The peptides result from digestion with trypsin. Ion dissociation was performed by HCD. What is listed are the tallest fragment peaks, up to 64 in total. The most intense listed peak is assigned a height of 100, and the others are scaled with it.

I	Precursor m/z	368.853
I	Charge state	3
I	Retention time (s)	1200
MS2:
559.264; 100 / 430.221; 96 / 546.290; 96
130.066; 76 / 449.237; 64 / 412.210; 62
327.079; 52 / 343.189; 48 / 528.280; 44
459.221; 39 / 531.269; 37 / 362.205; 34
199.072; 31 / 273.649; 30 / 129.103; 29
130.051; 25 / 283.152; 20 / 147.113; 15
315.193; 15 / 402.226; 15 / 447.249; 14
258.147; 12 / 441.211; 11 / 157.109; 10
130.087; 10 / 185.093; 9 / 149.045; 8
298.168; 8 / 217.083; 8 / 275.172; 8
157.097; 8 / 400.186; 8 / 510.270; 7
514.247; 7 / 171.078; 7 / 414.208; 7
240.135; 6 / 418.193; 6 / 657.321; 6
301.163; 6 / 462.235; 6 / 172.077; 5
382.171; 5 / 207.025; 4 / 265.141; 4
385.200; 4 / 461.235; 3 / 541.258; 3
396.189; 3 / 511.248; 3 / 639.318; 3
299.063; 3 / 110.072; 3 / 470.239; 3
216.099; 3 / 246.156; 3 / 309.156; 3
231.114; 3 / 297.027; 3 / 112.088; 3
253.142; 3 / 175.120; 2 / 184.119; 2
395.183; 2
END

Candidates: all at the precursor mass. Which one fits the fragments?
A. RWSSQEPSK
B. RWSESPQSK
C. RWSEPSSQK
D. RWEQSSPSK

Candidate C.

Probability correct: 99%
Fragment ions: {"112.088": "immonium R-NH3", "129.103": "y1-H2O", "130.087": "y1-NH3", "147.113": "y1", "157.097": "internal-PS-CO", "185.093": "internal-PS", "199.072": "internal-SE-H2O", "216.099": "internal-SQ", "217.083": "internal-SE", "258.147": "y2-NH3", "273.649": "y5++", "275.172": "y2", "315.193": "a2", "343.189": "b2", "362.205": "y3", "400.186": "internal-PSSQ", "402.226": "a3", "412.210": "b3-H2O", "430.221": "b3", "449.237": "y4", "528.280": "y5-H2O", "531.269": "a4", "541.258": "b4-H2O", "546.290": "y5", "559.264": "b4", "657.321": "y6-H2O"}